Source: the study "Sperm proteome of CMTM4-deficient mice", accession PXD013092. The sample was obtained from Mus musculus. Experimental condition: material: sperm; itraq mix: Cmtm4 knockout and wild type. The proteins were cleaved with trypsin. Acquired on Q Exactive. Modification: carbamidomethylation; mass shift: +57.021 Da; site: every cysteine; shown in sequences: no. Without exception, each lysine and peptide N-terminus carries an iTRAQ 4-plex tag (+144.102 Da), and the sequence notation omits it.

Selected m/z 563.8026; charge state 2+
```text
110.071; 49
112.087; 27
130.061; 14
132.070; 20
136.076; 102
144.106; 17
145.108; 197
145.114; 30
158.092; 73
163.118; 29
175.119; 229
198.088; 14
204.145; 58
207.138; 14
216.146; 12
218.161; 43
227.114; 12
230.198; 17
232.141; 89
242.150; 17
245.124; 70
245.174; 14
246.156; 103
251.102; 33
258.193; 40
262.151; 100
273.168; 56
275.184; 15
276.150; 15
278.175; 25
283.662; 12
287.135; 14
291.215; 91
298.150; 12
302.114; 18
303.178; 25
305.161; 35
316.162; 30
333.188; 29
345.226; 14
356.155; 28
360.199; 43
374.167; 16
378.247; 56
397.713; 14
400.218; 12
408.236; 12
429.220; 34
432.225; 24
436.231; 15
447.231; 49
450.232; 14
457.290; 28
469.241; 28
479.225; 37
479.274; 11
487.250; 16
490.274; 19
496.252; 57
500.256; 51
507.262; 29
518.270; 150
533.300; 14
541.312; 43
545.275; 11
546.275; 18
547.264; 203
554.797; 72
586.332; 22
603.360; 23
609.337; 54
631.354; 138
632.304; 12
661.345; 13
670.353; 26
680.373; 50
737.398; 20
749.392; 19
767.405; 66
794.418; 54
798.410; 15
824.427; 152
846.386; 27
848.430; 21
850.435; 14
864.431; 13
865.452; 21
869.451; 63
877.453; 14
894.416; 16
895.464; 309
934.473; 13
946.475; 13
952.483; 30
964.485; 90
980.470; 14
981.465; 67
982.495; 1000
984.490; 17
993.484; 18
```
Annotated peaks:
* 112.087 = imm. R-NH3
* 136.076 = imm. Y
* 145.108 = cleaved tag
* 158.092 = y_1-NH3
* 175.119 = y_1
* 204.145 = a_1
* 232.141 = b_1
* 245.124 = y_2-NH3
* 262.151 = y_2
* 275.184 = a_2
* 287.135 = internal AGSA
* 303.178 = b_2
* 316.162 = y_3-NH3
* 333.188 = y_3
* 360.199 = b_3
* 429.220 = b_4-H2O
* 447.231 = b_4
* 479.225 = y_4-NH3
* 490.274 = a_5
* 496.252 = y_4
* 500.256 = b_5-H2O
* 518.270 = b_5
* 554.797 = precursor-H2O++
* 603.360 = a_6
* 609.337 = y_5
* 631.354 = b_6
* 680.373 = y_6
* 749.392 = y_7-H2O
* 767.405 = y_7
* 794.418 = b_7
* 824.427 = y_8
* 865.452 = b_8
* 877.453 = y_9-H2O
* 895.464 = y_9
* 934.473 = b_9-H2O
* 952.483 = b_9
Top hit: SAGSALYASR (firm, 99%)
PTMs: only the fixed ones | Mass error: +0.6 ppm | Bond coverage: 9 of 9 | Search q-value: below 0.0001 | Species: Mus musculus